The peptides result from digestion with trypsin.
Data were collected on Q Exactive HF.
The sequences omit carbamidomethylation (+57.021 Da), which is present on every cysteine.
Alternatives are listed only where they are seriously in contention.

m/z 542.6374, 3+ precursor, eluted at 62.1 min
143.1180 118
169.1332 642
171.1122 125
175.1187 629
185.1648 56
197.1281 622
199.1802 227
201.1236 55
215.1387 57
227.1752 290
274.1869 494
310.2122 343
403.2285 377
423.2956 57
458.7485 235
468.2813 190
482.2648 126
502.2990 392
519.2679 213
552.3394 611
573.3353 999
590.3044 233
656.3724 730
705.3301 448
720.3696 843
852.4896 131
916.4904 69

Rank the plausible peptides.
ASPVLLEPVM(ox)AVEVR (confidence 99%)

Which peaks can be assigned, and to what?
ion	m/z
int AV-CO	143.12
int PV-CO	169.13
int AV	171.11
y1	175.12
int PV	197.13
int LL-CO	199.18
int LL	227.18
y2	274.19
int PVL	310.21
y3	403.23
int PVLL	423.30
y8(2+)	458.75
b5	468.28
y4	502.30
int PVLLE	552.34
y5	573.34
y6-CH4SO	656.37
y6	720.37
y8-CH4SO	852.49
y8	916.49

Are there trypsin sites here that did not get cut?
No, none.

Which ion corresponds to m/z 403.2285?
m/z 403.2285: y3, the last 3 residues (EVR), charge 1+.

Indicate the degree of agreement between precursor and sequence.
The mass error is +2.8 ppm, as the calculated m/z is 542.6359.

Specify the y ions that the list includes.
y1, y2, y3, y4, y5, y6 and y8.